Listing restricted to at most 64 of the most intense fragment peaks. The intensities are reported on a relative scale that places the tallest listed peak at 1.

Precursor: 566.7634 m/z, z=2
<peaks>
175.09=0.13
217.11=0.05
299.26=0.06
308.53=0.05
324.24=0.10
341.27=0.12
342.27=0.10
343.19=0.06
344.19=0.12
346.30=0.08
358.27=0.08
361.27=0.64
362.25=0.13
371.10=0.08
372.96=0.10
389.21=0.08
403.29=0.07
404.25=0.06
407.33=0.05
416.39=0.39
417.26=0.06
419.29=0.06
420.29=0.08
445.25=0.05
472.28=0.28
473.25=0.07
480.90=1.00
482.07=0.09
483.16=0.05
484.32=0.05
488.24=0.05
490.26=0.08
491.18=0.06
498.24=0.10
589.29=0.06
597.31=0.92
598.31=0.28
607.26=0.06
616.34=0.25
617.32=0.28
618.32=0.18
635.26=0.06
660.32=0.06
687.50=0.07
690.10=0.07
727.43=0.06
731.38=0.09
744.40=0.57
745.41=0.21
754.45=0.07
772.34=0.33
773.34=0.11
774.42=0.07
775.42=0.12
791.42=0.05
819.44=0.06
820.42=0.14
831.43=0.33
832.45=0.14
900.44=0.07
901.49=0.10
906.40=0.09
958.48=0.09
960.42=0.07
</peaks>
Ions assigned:
175.09,y1
299.26,y4(2+)
344.19,y2-NH3
361.27,y2
362.25,y2+i
371.10,b4-H2O
372.96,y5(2+)
389.21,b4
416.39,y6(2+)
480.90,y7(2+)
498.24,y3
597.31,y4
598.31,y4+i
607.26,a6
617.32,b6-H2O
635.26,b6
727.43,y5-NH3
744.40,y5
745.41,y5+i
754.45,b7-H2O
772.34,b7
773.34,b7+i
831.43,y6
832.45,y6+i
958.48,b8
960.42,y7
Best candidate: GDESFVHWR 99%
Formula: C51H69N15O15
Precursor error: +2.2 ppm
Explained intensity: 66%
Cleavages seen: 7 of 8
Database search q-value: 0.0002
Source protein: Phospholipase (B9G79_11260, A0A1Z3N9F4)
Position in protein: 499-507
Order not shown by the fragments: G1-D2

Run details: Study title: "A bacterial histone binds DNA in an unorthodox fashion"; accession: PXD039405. Experimental condition: organism: Bdellovibrio bacteriovorus; material: cells; extract: sucrose gradient top fraction (soluble cytosolic proteins); method: LTQ Orbitrap Velos, CID, 120 min stepped gradient. Proteins were subjected to digestion with trypsin. The technique used to fragment the peptides was CID. Fragments were measured at unit resolution, so match them within 0.5 m/z.